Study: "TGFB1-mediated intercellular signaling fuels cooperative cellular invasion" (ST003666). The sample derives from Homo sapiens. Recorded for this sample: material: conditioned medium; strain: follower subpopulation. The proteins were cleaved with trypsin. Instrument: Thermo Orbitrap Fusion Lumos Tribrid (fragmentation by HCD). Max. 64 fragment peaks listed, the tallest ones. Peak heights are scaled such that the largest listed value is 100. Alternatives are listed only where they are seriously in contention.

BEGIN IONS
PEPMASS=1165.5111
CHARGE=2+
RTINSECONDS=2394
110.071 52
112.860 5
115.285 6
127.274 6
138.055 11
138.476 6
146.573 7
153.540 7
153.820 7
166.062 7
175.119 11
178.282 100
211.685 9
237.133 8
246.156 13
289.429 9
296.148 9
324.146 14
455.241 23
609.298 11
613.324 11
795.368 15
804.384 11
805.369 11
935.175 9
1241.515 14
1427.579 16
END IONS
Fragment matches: immonium H at 110.07, y1 at 175.12, int VH at 237.13, y2 at 246.16, int HW at 324.15, b4 at 455.24, y5 at 609.30, y7 at 795.37, b6 at 804.38, y11 at 1241.52, y13 at 1427.58
Suggested sequence: AFVHWYVGEGMEEGEFSEAR (0.90)
Chemical formula: C105H144N26O33S
Precursor error: -1.4 ppm
Cleavages seen: 8 of 19
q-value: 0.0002